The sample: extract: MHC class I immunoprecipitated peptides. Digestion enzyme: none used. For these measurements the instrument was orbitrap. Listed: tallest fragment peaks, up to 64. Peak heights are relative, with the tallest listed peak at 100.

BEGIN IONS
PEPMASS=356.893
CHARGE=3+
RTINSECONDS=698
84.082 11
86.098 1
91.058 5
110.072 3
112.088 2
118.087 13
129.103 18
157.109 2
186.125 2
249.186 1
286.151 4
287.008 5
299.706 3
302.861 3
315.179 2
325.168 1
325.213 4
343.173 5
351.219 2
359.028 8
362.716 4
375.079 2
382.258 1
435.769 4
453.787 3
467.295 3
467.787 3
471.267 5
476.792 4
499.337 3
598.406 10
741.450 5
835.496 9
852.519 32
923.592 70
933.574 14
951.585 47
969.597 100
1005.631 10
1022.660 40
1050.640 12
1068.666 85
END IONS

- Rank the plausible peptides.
  REGKPRKVV (99%)

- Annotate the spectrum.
  - 118.087: y1 +V
- 598.406: y5
- 299.706: y5^2
- 286.151: b2 +RE
- 343.173: b3 +G
- 471.267: b4 +K
- 362.716: b6^2 +PR
- 852.519: b7 +K
- 951.585: b8 +V
- 835.496: b7-NH3
- 933.574: b8-H2O
- 467.295: b8-H2O^2
- 467.787: b8-NH3^2
- 315.179: a3
- 923.592: a8
- 351.219: precursor-NH3^3
- 1068.666: precursor
- 382.258: internal KPR
- 84.082: K-NH3 immonium
- 112.088: R-NH3 immonium

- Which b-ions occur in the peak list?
  b2, b3, b4, b6, b7 and b8.

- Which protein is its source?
  Small ribosomal subunit protein eS12 (RPS12, P25398), residues 96 to 104.